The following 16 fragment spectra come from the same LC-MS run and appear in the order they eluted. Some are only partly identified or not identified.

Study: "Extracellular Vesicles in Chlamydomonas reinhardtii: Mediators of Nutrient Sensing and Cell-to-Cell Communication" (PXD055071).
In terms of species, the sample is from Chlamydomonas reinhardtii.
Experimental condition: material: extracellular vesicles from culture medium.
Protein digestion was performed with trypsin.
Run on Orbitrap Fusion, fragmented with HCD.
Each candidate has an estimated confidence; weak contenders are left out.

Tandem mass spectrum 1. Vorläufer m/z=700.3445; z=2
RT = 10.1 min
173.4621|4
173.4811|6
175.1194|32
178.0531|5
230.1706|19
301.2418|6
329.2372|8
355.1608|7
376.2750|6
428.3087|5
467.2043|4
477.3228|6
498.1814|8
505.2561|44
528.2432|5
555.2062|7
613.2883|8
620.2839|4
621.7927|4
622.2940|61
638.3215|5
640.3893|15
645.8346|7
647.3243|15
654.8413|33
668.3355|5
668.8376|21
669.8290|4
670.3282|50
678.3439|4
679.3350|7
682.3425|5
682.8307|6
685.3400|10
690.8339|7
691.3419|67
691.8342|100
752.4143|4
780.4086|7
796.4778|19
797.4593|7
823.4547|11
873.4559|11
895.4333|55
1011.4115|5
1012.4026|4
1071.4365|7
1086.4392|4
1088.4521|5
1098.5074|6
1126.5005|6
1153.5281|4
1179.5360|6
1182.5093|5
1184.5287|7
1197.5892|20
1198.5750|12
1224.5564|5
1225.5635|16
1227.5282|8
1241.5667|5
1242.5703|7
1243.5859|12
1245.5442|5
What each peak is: parent-NH3²⁺ (691.8342); parent-H2O²⁺ (691.3419); b7 (895.4333); y4 (505.2561); y1 (175.1194); intact tag (230.1706); b10 (1225.5635); b1 (329.2372); b6 (780.4086); a9 (1098.5074); a1 (301.2418); b9 (1126.5005); b2 (428.3087); y5 (620.2839); a6 (752.4143)
Best hit: [TMT6plex]-VVSGGEDC[Carbamidomethyl]AVR, carrying a sodium ion in place of a proton (+21.982 Da) at an undetermined site 0.90

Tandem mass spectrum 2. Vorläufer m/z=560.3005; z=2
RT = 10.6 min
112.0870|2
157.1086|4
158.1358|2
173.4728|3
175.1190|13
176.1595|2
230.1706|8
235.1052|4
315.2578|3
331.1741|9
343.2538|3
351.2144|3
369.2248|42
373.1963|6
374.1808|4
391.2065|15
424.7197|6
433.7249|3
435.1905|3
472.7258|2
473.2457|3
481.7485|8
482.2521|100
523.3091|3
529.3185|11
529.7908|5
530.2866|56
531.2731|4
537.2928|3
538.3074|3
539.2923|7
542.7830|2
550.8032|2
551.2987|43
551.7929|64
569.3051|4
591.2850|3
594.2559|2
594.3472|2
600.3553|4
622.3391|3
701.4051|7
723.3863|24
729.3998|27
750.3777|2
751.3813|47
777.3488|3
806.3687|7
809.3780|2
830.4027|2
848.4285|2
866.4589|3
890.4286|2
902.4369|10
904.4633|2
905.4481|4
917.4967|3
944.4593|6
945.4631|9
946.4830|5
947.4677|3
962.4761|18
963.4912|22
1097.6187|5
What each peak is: parent-NH3²⁺ (551.7929); b5 (751.3813); b3 (551.2987); y3 (369.2248); a5 (723.3863); y1 (175.1190); intact tag (230.1706); y1-H2O (157.1086); y5 (569.3051); y7 (777.3488); b1 (343.2538); b4 (622.3391); y3-H2O (351.2144); a1 (315.2578); a3 (523.3091); R-NH3 immonium (112.0870); b6 (848.4285); a4 (594.3472)
Best hit: [TMT6plex]-IGEAEPPR plus a sodium ion in place of a proton (+21.982 Da), site not determined 0.90

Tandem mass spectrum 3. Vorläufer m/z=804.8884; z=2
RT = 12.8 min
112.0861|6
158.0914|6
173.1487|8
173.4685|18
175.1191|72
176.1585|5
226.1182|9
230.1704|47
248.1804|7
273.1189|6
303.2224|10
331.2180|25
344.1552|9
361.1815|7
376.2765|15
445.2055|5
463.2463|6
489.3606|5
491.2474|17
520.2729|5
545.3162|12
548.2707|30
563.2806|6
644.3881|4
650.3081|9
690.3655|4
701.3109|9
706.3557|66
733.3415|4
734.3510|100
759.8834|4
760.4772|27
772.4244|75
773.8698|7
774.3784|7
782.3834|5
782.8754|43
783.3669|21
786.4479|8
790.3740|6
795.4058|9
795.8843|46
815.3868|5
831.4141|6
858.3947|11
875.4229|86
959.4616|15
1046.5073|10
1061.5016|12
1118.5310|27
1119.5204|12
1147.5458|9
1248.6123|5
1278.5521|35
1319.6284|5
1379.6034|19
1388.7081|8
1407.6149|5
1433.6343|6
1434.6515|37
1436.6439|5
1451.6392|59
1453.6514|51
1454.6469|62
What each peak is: b4 (734.3510); y8 (875.4229); y1 (175.1191); a4 (706.3557); intact tag (230.1704); parent-H2O²⁺ (795.8843); b11 (1434.6515); y11 (1278.5521); b3 (548.2707); y10 (1118.5310); b1 (331.2180); b2 (491.2474); b6 (959.4616); y9 (1061.5016); y8-NH3 (858.3947); b7 (1046.5073); a1 (303.2224); b8 (1147.5458); int. PQ (226.1182); y3-NH3 (344.1552); y6 (650.3081); y3 (361.1815); y2-NH3 (273.1189); y1-NH3 (158.0914); R-NH3 immonium (112.0861); y5 (563.2806); b5 (831.4141); y4-NH3 (445.2055); a3 (520.2729); b10 (1319.6284)
Best hit: [TMT6plex]-TC[Carbamidomethyl]GWPQSTTADR 0.99
Mods: a TMT 6/10/11-plex tag on the N-terminus and carbamidomethylation on C2
Precursor mass error: +3.6 ppm

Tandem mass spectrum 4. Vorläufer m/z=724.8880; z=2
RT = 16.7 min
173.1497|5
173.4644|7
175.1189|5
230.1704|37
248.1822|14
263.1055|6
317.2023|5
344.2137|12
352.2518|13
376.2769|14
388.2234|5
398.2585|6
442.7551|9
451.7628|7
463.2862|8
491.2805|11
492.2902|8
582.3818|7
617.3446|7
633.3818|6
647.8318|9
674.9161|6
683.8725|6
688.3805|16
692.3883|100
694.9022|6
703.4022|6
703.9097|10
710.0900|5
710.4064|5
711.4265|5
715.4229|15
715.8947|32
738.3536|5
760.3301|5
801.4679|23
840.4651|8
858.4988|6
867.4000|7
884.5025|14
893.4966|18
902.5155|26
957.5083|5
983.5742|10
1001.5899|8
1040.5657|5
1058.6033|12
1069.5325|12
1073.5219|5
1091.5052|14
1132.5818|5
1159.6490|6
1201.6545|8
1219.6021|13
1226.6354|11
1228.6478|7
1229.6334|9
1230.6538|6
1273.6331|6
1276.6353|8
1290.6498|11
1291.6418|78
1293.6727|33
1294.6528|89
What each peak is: no assignments
Best hit: not identified

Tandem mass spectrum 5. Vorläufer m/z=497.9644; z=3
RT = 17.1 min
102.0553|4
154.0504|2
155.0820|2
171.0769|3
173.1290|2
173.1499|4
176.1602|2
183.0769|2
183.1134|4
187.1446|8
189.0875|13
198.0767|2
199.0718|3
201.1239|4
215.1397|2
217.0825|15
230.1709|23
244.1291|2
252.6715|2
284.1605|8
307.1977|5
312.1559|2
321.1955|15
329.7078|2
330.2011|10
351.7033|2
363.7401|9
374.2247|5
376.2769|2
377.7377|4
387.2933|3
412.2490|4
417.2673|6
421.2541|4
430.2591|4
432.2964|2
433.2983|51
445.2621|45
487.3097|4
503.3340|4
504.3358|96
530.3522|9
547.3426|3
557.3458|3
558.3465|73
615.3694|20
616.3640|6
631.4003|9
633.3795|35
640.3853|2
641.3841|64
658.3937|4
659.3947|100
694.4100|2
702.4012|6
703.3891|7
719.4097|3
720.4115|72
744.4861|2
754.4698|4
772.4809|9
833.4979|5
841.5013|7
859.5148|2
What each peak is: no assignments
Best hit: not identified

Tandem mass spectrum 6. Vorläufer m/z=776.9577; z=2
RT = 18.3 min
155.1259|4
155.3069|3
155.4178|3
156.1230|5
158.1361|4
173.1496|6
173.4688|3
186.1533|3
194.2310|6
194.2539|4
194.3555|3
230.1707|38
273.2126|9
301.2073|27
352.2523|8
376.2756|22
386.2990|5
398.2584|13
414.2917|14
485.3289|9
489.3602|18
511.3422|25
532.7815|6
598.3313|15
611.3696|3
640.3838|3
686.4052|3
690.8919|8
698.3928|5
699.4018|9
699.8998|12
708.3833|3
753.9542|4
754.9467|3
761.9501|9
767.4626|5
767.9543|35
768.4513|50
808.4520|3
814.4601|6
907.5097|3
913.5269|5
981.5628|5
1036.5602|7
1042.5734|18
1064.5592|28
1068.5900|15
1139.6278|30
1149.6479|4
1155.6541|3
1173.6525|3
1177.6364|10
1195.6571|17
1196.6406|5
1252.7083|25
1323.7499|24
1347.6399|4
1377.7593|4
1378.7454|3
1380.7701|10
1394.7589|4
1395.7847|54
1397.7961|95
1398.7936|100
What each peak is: parent-NH3²⁺ (768.4513); intact tag (230.1707); parent-H2O²⁺ (767.9543); y8 (1139.6278); b8 (1064.5592); b1 (301.2073); y9 (1252.7083); y1 (376.2756); y2 (489.3602); y7 (1068.5900); b2 (414.2917); b9 (1177.6364); a1 (273.2126); b3 (485.3289); a8 (1036.5602); b6 (814.4601); b7 (913.5269); y6 (981.5628); a2 (386.2990); a9 (1149.6479); b5 (686.4052); y3 (640.3838)
Best hit: [TMT6plex]-AIASNQVEIK[TMT6plex] with a sodium ion in place of a proton (+21.982 Da) (unlocalised) 0.90

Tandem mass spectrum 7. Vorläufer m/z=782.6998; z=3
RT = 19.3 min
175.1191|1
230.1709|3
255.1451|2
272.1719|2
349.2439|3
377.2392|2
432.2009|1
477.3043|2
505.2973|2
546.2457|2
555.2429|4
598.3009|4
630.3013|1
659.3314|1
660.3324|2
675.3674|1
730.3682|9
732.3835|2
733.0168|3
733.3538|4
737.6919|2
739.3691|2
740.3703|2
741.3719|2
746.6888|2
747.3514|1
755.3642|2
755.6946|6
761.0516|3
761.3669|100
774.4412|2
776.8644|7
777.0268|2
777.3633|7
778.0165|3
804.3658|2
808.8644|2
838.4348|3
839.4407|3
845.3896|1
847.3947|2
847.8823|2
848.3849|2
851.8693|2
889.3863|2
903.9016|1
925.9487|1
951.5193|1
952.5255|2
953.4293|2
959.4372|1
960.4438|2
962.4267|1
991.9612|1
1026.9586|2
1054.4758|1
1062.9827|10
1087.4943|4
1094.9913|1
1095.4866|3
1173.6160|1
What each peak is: parent-CH4SO³⁺ (761.3669); y6 (730.3682); y9 (1087.4943); intact tag (230.1709); a1 (349.2439); b5 M+1 (839.4407); b5 (838.4348); b1 (377.2392); y2 (272.1719); b5-CH4SO (774.4412); a2 (477.3043); parent-NH3³⁺ (777.0268); y2-NH3 (255.1451); y4 (546.2457); b2 (505.2973); y14²⁺ (804.3658); y15²⁺ M+1 (848.3849); b4 (739.3691); y15²⁺ (847.8823); y7 (845.3896); y5 (659.3314); y8 (959.4372); y1 (175.1191); y3 (432.2009); b4-CH4SO (675.3674); b6 (951.5193)
Best hit: [TMT6plex]-FQM[Oxidation]SVINGDQNDAINC[Carbamidomethyl]PR with a sodium ion in place of a proton (+21.982 Da); the site is not settled 0.90

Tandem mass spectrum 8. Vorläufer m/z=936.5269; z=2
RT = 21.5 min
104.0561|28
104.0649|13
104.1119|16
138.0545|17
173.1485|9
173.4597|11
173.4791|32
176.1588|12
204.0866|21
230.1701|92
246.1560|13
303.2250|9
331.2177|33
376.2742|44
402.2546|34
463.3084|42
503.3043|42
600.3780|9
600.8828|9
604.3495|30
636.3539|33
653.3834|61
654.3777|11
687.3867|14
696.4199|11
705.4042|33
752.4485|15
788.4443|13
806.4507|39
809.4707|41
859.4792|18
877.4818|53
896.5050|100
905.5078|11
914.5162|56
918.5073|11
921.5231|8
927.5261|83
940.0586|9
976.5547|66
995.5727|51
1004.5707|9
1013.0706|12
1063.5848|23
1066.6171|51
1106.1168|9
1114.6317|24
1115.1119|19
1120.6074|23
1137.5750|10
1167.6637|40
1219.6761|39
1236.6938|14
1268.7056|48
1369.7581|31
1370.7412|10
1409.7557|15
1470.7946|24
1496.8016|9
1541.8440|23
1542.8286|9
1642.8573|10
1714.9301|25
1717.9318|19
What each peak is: y6 (896.5050); intact tag (230.1701); parent-H2O²⁺ (927.5261); b8 (976.5547); y3 (653.3834); b7 (877.4818); y7 (995.5727); y8 (1066.6171); y10 (1268.7056); y1 (376.2742); y2 (463.3084); b3 (503.3043); y5 (809.4707); y9 (1167.6637); b6 (806.4507); b11 (1219.6761); b2 (402.2546); b5 (705.4042); b1 (331.2177); y3-NH3 (636.3539); y11 (1369.7581); b4 (604.3495); y12 (1470.7946); y13 (1541.8440); b9 (1063.5848); b10 (1120.6074); b7-H2O (859.4792); b12 (1409.7557); y4 (752.4485); b5-H2O (687.3867); b6-H2O (788.4443); b13 (1496.8016); a1 (303.2250)
Best hit: [TMT6plex]-TATTTTAVSGVW[Trp->Kynurenin]SK[TMT6plex] 0.90
Mods: a TMT 6/10/11-plex tag on the N-terminus, oxidation to kynurenine on W12 and a TMT 6/10/11-plex tag on K14
Precursor mass error: -0.7 ppm

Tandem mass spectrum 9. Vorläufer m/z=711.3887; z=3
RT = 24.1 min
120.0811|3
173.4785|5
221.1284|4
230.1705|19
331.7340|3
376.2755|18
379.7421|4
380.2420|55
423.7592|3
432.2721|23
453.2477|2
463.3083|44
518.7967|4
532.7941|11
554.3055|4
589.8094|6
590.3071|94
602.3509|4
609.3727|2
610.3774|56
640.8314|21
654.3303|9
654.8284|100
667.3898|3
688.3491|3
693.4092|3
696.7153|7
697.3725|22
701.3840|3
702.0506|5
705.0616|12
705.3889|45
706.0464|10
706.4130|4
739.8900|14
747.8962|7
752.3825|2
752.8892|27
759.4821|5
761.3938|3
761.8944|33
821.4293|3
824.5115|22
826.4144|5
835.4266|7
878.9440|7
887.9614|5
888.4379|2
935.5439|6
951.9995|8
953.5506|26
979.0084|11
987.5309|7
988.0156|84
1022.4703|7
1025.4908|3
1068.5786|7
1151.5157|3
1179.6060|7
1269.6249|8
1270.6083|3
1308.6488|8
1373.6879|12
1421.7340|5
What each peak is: b7²⁺ (654.8284); b6²⁺ (590.3071); y3 (610.3774); b3²⁺ (380.2420); parent-H2O³⁺ (705.3889); y2 (463.3083); b9²⁺ (761.8944); b9-H2O²⁺ (752.8892); y6 (953.5506); y5 (824.5115); intact tag (230.1705); y1 (376.2755); y9 (1373.6879); b5²⁺ (532.7941); y8-NH3 (1269.6249); b7 (1308.6488); b10²⁺ (835.4266); b11²⁺ (878.9440); b6 (1179.6060); y7 (1068.5786); y6-H2O (935.5439); b8 (1421.7340); b3 (759.4821); F immonium (120.0811); b4²⁺ (423.7592); y4-H2O (693.4092)
Best hit: [TMT6plex]-K[TMT6plex]GDSW[Dioxidation]DELTFSK[TMT6plex] 0.90
Mods: a TMT 6/10/11-plex tag on the N-terminus, a TMT 6/10/11-plex tag on K1, dioxidation on W5 and a TMT 6/10/11-plex tag on K12
Precursor mass error: +1.7 ppm

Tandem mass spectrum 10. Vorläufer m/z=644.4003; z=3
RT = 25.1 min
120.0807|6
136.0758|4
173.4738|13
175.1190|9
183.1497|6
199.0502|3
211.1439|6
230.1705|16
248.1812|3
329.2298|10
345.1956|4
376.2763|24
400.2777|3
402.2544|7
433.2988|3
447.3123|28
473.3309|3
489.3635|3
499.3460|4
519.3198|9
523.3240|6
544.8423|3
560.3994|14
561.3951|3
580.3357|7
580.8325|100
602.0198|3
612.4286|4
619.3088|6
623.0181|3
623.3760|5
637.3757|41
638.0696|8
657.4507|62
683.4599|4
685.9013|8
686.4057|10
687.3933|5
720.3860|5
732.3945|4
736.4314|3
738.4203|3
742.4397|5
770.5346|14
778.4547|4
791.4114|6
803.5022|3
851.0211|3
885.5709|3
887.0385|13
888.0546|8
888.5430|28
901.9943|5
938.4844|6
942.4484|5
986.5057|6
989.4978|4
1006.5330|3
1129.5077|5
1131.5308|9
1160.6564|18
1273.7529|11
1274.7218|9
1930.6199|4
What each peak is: b6²⁺ (580.8325); y4 (657.4507); b7²⁺ (637.3757); y2 (447.3123); y1 (376.2763); b6 (1160.6564); intact tag (230.1705); y3 (560.3994); y5 (770.5346); b7 (1273.7529); y4²⁺ (329.2298); b8²⁺ M+1 (686.4057); b8²⁺ (685.9013); parent-H2O³⁺ (638.0696); b3²⁺ (402.2544); b5²⁺ (523.3240); int. LP-CO (183.1497); int. LP (211.1439); b9²⁺ (742.4397); y6 (885.5709); b3 (803.5022)
Best hit: [TMT6plex]-K[TMT6plex]SELEDLPIAK[TMT6plex] as its M+1 isotope 0.99
Mods: a TMT 6/10/11-plex tag on the N-terminus, a TMT 6/10/11-plex tag on K1 and a TMT 6/10/11-plex tag on K11

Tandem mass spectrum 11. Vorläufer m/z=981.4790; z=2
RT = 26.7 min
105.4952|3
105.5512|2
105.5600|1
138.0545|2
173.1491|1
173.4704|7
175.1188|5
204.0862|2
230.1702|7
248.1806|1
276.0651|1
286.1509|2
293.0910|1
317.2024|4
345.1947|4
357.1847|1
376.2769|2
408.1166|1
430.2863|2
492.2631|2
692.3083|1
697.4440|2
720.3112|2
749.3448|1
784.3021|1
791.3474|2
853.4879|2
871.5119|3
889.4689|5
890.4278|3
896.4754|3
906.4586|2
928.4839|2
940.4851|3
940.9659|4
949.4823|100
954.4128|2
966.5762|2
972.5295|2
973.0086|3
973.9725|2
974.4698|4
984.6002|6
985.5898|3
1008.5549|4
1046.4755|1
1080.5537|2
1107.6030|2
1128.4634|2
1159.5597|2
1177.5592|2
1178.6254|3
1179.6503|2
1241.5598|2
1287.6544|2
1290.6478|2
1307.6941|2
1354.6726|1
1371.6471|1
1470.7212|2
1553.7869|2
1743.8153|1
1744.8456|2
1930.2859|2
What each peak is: parent-CH4SO²⁺ (949.4823); intact tag (230.1702); y1 (175.1188); a1 (317.2024); b1 (345.1947); y9 (1008.5549); y12-NH3 (1290.6478); b5-CH4SO (791.3474); b9-CH4SO (1177.5592); y12 (1307.6941); y10 (1107.6030); b9 (1241.5598); b6 (954.4128); y2-NH3 (286.1509); b8 (1128.4634); y13 (1470.7212); b4 (784.3021); y3-NH3 (357.1847)
Best hit: [TMT6plex]-DM[Oxidation]M[Dioxidation]EAVSSIIYAAQR 0.40

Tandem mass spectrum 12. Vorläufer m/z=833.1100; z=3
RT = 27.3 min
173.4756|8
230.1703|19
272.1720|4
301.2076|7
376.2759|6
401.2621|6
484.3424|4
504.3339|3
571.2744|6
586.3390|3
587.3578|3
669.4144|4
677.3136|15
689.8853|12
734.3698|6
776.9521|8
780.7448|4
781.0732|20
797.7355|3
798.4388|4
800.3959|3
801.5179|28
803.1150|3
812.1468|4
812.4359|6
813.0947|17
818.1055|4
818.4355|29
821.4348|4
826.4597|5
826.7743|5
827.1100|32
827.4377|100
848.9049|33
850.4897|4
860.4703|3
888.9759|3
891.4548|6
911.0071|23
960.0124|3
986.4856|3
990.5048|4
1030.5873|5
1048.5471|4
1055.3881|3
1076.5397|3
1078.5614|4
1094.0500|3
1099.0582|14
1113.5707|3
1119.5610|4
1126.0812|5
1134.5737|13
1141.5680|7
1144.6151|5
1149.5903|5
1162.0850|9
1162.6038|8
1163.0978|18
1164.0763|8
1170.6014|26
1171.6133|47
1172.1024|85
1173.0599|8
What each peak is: no assignments
Best hit: not identified

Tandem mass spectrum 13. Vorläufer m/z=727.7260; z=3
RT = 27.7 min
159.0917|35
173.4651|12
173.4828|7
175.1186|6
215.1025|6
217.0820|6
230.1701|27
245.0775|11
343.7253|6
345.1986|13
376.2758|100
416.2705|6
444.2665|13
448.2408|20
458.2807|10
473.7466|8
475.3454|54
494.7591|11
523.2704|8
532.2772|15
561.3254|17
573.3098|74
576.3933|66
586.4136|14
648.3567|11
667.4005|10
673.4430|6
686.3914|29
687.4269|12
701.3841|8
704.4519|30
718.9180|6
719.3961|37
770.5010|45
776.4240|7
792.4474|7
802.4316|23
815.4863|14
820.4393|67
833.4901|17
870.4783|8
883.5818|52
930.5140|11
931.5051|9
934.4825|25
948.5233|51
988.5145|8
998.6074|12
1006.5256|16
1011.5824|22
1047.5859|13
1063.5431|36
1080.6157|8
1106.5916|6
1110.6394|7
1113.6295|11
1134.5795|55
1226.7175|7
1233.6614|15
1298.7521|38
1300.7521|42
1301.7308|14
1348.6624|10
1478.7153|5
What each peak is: y1 (376.2758); b5 (820.4393); y3 (576.3933); b8 (1134.5795); y2 (475.3454); y6 (948.5233); b4 (719.3961); b7 (1063.5431); W immonium (159.0917); y4 (704.4519); intact tag (230.1701); b5-H2O (802.4316); b1 (448.2408); b2 (561.3254); y5 (833.4901); b6 (1006.5256); y5-H2O (815.4863); y7 (1047.5859); y4-NH3 (687.4269); b3 (648.3567); y6-H2O (930.5140); int. DE (245.0775); b6-H2O (988.5145); b4-H2O (701.3841); a5 (792.4474); int. VD (215.1025); y4-H2O²⁺ (343.7253); int. DE-CO (217.0820); a8 (1106.5916)
Best hit: [TMT6plex]-W[Dioxidation]LSATWGAVDEQTVK[TMT6plex] 0.90
Mods: a TMT 6/10/11-plex tag on the N-terminus, dioxidation on W1 and a TMT 6/10/11-plex tag on K15
Precursor mass error: +1.9 ppm

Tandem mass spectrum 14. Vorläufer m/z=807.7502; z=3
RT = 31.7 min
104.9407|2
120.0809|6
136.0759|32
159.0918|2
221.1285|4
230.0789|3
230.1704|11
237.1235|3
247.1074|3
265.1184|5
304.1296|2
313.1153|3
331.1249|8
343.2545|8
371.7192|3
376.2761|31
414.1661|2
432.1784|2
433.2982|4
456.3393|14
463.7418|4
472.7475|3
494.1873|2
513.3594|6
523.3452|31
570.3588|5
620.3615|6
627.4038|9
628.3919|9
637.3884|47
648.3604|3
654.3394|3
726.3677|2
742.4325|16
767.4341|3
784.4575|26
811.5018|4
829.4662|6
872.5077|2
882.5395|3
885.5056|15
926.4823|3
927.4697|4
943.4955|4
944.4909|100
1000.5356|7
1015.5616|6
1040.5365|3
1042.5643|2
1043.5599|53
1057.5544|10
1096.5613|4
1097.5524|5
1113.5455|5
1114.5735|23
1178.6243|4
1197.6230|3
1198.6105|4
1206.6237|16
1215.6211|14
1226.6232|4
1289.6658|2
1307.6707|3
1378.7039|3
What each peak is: b7 (944.4909); b8 (1043.5599); y3 (637.3884); Y immonium (136.0759); y2 (523.3452); y1 (376.2761); y4 (784.4575); y8 (1114.5735); b9 (1206.6237); b5 (742.4325); y5 (885.5056); y9 (1215.6211); b2 (456.3393); intact tag (230.1704); y7 (1057.5544); b4 (627.4038); int. TGGD (331.1249); b1 (343.2545); y6 (1000.5356); b6 (829.4662); y3-NH3 (620.3615); a8 (1015.5616); b3 (513.3594); F immonium (120.0809); y8-NH3 (1097.5524); int. YT (265.1184); b7-NH3 (927.4697); a9 (1178.6243); y8-H2O (1096.5613); b10 (1307.6707); int. YT-CO (237.1235); b7-H2O (926.4823); y4-NH3 (767.4341); int. NN[Deamidated] (230.0789); y9-H2O (1197.6230); int. YT-H2O (247.1074); y7-NH3 (1040.5365); b10-H2O (1289.6658)
Best hit: [TMT6plex]-LLGNN[Deamidated]SDVYTGGDTFNFK[TMT6plex] 0.75 / [TMT6plex]-LLGN[Deamidated]NSDVYTGGDTFNFK[TMT6plex] 0.25
Localization is not certain.

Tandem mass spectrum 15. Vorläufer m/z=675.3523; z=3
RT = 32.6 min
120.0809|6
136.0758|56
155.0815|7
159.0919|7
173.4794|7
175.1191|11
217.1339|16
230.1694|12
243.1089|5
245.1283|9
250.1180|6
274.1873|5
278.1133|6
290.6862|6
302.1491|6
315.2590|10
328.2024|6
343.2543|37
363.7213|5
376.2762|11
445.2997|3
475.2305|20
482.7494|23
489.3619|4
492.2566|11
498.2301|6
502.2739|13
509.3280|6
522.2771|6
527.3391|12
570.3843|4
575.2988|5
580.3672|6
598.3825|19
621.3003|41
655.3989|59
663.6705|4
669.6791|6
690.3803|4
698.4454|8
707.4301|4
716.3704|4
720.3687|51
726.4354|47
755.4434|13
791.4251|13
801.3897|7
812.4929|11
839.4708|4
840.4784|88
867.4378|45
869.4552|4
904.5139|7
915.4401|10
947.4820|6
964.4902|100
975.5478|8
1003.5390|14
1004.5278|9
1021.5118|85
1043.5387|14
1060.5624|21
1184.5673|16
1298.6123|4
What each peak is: y7 (964.4902); b7 (840.4784); y8 (1021.5118); b5 (655.3989); Y immonium (136.0758); y5 (720.3687); b6 (726.4354); y6 (867.4378); y4 (621.3003); b1 (343.2543); y7²⁺ (482.7494); b9 (1060.5624); y3-NH3 (475.2305); b4 (598.3825); int. PF-CO (217.1339); y9 (1184.5673); b8 (1003.5390); b9-NH3 (1043.5387); b3 (527.3391); intact tag (230.1694); y1 (175.1191); y3 (492.2566); a1 (315.2590); int. PF (245.1283); a6 (698.4454); a8 (975.5478); int. GP (155.0815); W immonium (159.0919); int. PSAGAN (498.2301); F immonium (120.0809); parent-NH3³⁺ (669.6791); y4-H2O²⁺ (302.1491); int. NY (278.1133); b4-H2O (580.3672); b3-H2O (509.3280); int. NY-CO (250.1180); int. GAN (243.1089); y2 (274.1873); a4 (570.3843); y10 (1298.6123)
Best hit: [TMT6plex]-IPSAGANYGPFVEW[Dioxidation]VR 0.90
Mods: a TMT 6/10/11-plex tag on the N-terminus and dioxidation on W14
Precursor mass error: -0.8 ppm

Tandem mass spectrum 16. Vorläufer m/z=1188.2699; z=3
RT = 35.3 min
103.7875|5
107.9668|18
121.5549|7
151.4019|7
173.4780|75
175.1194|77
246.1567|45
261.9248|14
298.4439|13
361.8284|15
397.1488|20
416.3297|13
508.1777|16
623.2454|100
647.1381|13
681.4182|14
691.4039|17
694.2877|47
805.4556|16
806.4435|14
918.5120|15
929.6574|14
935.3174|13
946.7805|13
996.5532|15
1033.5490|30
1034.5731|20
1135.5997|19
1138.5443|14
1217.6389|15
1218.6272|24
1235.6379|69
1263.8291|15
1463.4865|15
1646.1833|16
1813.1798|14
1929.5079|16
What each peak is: y5 (623.2454); y1 (175.1194); b9 (1235.6379); y6 (694.2877); y2 (246.1567); b7 (1033.5490); b9-NH3 (1218.6272); y3 (397.1488); b4 (691.4039); b5 (805.4556); y4-H2O (508.1777); b6 (918.5120); b9-H2O (1217.6389)
Best hit: [TMT6plex]-AYINNLDTTPGTGPDGLAGTNVVLTALAPEC[Trioxidation]AR 0.40